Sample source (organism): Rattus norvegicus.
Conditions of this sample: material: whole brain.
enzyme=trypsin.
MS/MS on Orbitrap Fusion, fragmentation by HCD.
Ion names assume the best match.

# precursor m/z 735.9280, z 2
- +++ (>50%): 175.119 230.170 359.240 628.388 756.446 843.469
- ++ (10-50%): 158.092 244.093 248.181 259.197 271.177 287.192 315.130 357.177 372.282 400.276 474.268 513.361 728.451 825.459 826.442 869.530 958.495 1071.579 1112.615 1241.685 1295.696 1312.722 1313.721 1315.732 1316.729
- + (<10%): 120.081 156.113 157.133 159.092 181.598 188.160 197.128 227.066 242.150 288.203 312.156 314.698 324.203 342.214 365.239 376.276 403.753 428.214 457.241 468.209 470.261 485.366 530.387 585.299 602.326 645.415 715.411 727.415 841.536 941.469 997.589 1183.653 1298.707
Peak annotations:
158.092	y1-NH3
175.119	y1
230.170	cleaved tag
242.150	internal QI
244.093	internal DQ
259.197	a1
271.177	y2-NH3
287.192	b1
288.203	y2
315.130	internal QDA
342.214	y3-NH3
357.177	internal IDQ
359.240	y3
372.282	a2
400.276	b2
428.214	internal IQDA
457.241	y4-NH3
470.261	internal IIDQ
474.268	y4
485.366	a3
513.361	b3
585.299	y5-NH3
602.326	y5
628.388	b4
715.411	y6
727.415	precursor-NH3++
728.451	a5
756.446	b5
825.459	y7-H2O
826.442	y7-NH3
841.536	a6
843.469	y7
869.530	b6
941.469	y8-NH3
958.495	y8
997.589	b7
1071.579	y9
1112.615	b8
1183.653	b9
Likeliest peptide: [TMT6plex]-GIIDQIQDALR
Certainty: confident, 99%
Modified residues: a TMT 6/10/11-plex tag on the N-terminus | Calculated monoisotopic mass: 1469.8405 Da | Precursor error: +0.7 ppm | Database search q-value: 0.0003 | From protein: Transmembrane protein 94 (Tmem94, A0A8I6AA40) | Measured neutral mass: 1469.841 Da